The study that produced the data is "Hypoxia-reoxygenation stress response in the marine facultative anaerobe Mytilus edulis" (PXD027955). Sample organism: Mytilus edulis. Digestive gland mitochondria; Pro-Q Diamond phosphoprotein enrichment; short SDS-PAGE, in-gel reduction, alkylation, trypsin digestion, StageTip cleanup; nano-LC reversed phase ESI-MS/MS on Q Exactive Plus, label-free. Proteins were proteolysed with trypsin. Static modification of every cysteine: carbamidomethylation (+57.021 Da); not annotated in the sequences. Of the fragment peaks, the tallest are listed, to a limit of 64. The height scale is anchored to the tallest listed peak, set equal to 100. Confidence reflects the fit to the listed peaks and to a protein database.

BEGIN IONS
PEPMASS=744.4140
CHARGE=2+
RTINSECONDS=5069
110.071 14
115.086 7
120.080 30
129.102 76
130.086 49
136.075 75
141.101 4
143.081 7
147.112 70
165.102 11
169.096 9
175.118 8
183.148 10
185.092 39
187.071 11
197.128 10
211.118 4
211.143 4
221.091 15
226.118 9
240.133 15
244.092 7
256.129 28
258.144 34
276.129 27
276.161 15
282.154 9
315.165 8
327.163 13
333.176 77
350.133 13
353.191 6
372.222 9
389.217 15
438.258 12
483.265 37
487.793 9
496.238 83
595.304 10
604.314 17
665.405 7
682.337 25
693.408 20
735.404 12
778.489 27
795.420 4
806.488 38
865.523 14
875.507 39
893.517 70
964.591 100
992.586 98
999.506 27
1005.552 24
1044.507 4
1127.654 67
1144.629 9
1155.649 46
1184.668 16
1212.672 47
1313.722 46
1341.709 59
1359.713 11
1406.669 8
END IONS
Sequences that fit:
  [Acetyl]-AAAARPLISVYGEK (prob. 99%)
Mods: acetylation on the N-terminus
Intensity explained: 84%
Bonds covered: 11 of 13
Protein: RP-L4e (MEDL_18970, A0A8S3R5T5)
Position in protein: 2-15
Species: Mytilus edulis
Residues the ladder does not order: A1-A2, P6-L7
Marked peaks: y1+ 147.112; y3+ 333.176; y4+ 496.238; y5+ 595.304; y6+ 682.337; y7+ 795.420; y9+ 1005.552; b2+ 185.092; b3+ 256.129; b4+ 327.163; b5+ 483.265; b7+ 693.408; b8+ 806.488; b9+ 893.517; b10+ 992.586; b11+ 1155.649; b12+ 1212.672; b13+ 1341.709; y1-H2O+ 129.102; y1-NH3+ 130.086; y2-H2O+ 258.144; y3-H2O+ 315.165; y10-NH3+ 1144.629; b9-H2O+ 875.507; b9-H2O++ 438.258; b10-H2O++ 487.793; a7+ 665.405; a8+ 778.489; a9+ 865.523; a10+ 964.591; a11+ 1127.654; a12+ 1184.668; a13+ 1313.722; precursor-H2O++ 735.404; internal AA-CO 115.086; internal AA 143.081; internal PL-CO 183.148; internal GE 187.071; internal PL 211.143; internal YG 221.091; internal YGE 350.133; imm(Y) 136.075